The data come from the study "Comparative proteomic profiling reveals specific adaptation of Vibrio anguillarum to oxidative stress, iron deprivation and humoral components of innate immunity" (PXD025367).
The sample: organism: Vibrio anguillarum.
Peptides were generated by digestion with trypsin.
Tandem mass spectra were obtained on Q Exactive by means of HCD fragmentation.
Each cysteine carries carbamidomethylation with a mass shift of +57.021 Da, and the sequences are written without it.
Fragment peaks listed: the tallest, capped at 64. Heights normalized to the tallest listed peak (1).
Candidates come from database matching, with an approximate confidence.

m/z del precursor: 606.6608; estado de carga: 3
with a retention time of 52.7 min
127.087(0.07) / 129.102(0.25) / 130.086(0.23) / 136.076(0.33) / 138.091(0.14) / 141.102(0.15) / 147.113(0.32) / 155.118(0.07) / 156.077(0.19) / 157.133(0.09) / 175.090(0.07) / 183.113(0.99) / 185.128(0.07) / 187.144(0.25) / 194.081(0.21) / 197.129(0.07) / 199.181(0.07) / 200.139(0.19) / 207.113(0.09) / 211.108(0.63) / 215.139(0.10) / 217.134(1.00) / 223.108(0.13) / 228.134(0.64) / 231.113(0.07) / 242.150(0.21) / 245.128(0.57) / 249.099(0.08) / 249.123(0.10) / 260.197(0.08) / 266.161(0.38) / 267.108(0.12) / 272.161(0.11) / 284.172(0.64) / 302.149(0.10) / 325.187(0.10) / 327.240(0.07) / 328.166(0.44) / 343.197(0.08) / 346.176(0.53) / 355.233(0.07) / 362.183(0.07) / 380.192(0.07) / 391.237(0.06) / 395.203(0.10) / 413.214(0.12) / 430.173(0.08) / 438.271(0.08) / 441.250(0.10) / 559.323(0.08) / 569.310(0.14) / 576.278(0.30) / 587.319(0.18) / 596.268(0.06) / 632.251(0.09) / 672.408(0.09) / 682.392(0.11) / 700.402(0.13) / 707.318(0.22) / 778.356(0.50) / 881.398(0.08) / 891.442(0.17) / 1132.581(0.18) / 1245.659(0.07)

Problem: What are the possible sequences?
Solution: LNPFTLGALIAMYEHK (99%)

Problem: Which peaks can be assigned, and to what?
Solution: 147.113: y1, 284.172: y2, 413.214: y3, 207.113: y3++, 576.278: y4, 707.318: y5, 778.356: y6, 891.442: y7, 1132.581: y10, 1245.659: y11, 228.134: b2, 325.187: b3, 129.102: y1-H2O, 130.086: y1-NH3, 266.161: y2-H2O, 395.203: y3-H2O, 211.108: b2-NH3, 200.139: a2, 242.150: int. LGA, 272.161: int. TLG, 328.166: int. PFT-H2O, 343.197: int. TLGA, 346.176: int. PFT, 355.233: int. LGAL, 430.173: int. YEH, 587.319: int. PFTLGA, 136.076: Y immonium